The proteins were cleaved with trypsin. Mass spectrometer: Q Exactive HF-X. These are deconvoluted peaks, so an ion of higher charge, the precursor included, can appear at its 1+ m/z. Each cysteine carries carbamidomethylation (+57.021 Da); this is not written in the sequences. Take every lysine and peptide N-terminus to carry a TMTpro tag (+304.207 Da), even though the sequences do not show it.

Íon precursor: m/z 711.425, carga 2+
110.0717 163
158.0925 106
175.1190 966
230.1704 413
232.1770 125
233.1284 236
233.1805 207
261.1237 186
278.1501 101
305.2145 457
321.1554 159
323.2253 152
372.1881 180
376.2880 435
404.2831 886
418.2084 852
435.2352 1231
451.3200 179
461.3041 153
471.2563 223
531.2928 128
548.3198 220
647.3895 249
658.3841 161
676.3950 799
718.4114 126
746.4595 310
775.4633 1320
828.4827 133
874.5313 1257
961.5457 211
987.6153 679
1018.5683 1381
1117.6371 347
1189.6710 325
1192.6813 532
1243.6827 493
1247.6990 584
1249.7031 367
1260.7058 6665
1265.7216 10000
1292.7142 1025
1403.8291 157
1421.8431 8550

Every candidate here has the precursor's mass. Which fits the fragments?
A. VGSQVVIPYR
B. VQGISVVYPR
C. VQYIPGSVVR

A: VGSQVVIPYR.

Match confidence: 99%
What each peak is:
- y1-NH3, 158.0925
- y1, 175.1190
- cleaved tag, 305.2145
- y2-NH3, 321.1554
- int. GSQV, 372.1881
- a1, 376.2880
- b1, 404.2831
- y3-NH3, 418.2084
- y3, 435.2352
- b2, 461.3041
- y4-NH3, 531.2928
- y5, 647.3895
- b4-H2O, 658.3841
- b4, 676.3950
- y6, 746.4595
- b5, 775.4633
- b6, 874.5313
- y8, 961.5457
- b7, 987.6153
- y9, 1018.5683
- precursor, 1421.8431